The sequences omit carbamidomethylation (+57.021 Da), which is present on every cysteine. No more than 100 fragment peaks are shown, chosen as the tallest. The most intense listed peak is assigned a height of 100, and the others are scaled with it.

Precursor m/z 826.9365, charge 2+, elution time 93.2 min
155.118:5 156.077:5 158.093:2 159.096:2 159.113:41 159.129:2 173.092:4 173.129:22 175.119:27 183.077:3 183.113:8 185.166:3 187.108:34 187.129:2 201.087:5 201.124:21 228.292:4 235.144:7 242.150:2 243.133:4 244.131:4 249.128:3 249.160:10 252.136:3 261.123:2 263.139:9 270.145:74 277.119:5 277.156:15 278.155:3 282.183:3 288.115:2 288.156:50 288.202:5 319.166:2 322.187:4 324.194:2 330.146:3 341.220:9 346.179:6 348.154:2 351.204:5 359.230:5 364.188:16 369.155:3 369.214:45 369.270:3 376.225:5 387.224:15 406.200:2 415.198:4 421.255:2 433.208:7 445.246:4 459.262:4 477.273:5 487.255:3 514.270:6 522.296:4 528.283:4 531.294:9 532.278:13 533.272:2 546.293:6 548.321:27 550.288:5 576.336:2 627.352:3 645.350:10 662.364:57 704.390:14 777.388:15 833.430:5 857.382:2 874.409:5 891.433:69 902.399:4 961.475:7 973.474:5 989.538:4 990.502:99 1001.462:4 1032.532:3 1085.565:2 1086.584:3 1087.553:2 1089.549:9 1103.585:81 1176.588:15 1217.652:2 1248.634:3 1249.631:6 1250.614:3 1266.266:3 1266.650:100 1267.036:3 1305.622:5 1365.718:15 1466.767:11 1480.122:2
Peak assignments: y1 +R (175.119) | y2 +I (288.202) | y4 +PY (548.321) | y5 +N (662.364) | y6 +D (777.388) | y7 +N (891.433) | y8 +V (990.502) | y9 +L (1103.585) | y10 +Y (1266.650) | y11 +V (1365.718) | y12 +T (1466.767) | b2 +SV (187.108) | b3 +T (288.156) | b4 +V (387.224) | b5 +Y (550.288) | y1-NH3 (158.093) | y4-NH3 (531.294) | y7-NH3 (874.409) | y8-NH3 (973.474) | y10-H2O (1248.634) | y10-NH3 (1249.631) | b3-H2O (270.145) | b4-H2O (369.214) | b5-H2O (532.278) | b10-H2O (1087.553) | a2 (159.113) | a4 (359.230) | a5 (522.296) | int VT-CO (173.129) | int VT-H2O (183.113) | int VT (201.124) | int VY-CO (235.144) | int YL-CO (249.160) | int PY (261.123) | int VY (263.139) | int YL (277.156) | int TVY-H2O (346.179) | int TVY (364.188) | int VYL (376.225) | int TVYL (477.273)
Best hit: SVTVYLVNDNPYIR [confident]
PTMs: none
Mass error: +0.9 ppm
Matched intensity: 80%
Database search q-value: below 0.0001
Protein's organism: Bombyx mori
Observed mass: 1651.858 Da
Apparently also in the isolation window: EAFESGAQEPWVFR (2+), giving b2 (201.087) | y2 (322.187) | b3 (348.154) | y3 (421.255) | y5 (704.390) | y6 (833.430) | y8 (1032.532) | y9 (1089.549) | y10 (1176.588) | y11 (1305.622)

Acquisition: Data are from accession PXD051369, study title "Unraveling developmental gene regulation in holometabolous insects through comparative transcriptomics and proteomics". The biological source of the sample is Bombyx mori. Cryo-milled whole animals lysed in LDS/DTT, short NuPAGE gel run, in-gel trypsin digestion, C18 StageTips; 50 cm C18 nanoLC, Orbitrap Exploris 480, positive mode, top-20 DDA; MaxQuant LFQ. Recorded for this sample: material: whole animal; time: pupa, day 3 post-pupation; stage: pupa. Proteins were subjected to digestion with trypsin. These are HCD spectra acquired on Orbitrap Exploris 480.